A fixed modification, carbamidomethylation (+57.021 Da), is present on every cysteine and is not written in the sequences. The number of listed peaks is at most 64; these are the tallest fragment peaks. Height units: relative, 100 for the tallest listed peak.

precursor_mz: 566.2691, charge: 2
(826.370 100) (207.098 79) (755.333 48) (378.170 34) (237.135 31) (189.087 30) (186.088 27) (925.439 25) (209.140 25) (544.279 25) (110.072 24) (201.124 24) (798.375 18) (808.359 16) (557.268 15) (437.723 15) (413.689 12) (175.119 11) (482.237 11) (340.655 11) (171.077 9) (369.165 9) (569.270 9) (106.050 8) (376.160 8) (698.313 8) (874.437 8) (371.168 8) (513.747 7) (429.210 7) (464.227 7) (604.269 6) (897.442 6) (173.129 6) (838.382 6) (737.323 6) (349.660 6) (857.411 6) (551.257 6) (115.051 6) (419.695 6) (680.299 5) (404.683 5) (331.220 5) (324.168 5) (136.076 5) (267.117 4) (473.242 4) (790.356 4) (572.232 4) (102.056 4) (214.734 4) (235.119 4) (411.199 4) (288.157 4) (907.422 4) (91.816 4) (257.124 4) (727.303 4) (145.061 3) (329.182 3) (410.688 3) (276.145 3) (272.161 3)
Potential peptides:
#1 HVSSASEGAVTS (99%)
Precursor mass error: +2.9 ppm
Share of listed intensity explained: 74%
Protein: Dihydroxy-acid dehydratase (ilvD, A0A0S4KWP5)
Protein's organism: Candidatus Nitrospira
Residues the ladder does not order: H1-V2
Ions assigned:
102.056 immonium E
106.050 y1
110.072 immonium H
173.129 int. VT-28
189.087 y2-18
201.124 int. VT
207.098 y2
209.140 a2
237.135 b2
272.161 int. AVT
288.157 y3-18
324.168 b3
329.182 int. GAVT
340.655 b7-18^2
349.660 b7^2
369.165 b8-18^2
378.170 b8^2
404.683 b9-18^2
411.199 b4
413.689 b9^2
464.227 b5-18
482.237 b5
513.747 b11^2
551.257 b6-18
557.268 precursor-18^2
569.270 b6
680.299 b7-18
698.313 b7
737.323 b8-18
755.333 b8
790.356 y9-18
798.375 a9
826.370 b9
897.442 a10
907.422 b10-18
925.439 b10

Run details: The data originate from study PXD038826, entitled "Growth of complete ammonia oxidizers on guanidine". The analysed material came from Candidatus Nitrospira inopinata. The peptides come from proteins digested with trypsin. Instrument: Q Exactive HF, HCD.